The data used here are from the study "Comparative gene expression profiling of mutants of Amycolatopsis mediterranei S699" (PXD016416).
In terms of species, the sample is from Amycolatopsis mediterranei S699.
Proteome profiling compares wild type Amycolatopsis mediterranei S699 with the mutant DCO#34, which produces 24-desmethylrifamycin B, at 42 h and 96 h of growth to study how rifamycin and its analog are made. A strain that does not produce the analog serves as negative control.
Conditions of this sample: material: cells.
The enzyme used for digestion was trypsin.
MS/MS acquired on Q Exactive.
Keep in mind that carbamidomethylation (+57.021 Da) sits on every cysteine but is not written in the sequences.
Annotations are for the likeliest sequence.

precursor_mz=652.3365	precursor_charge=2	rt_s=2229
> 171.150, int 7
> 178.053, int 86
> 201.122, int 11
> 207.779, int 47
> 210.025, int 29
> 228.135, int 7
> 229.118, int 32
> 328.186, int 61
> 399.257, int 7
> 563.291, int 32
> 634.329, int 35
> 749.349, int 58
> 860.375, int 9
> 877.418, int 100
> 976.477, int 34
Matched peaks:
201.122 → a(2)
228.135 → internal-VQ
229.118 → b(2)
328.186 → b(3)
563.291 → y(5)
634.329 → y(6)
749.349 → y(7)
877.418 → y(8)
976.477 → y(9)
Suggested sequence: LDVVQDAGAYPR
Reliability: secure
Alternative assignments: none found
Formula: C57H90N16O19
Calculated mass: 1302.6568 Da
Protein: Carbon-monoxide dehydrogenase large subunit (RAM_26720, A0A9R0P026)
Protein positions: 292-303
Taxon: Amycolatopsis mediterranei
Neutral mass: 1302.658 Da
Stretches of unproven order: L1-D2, G8-R12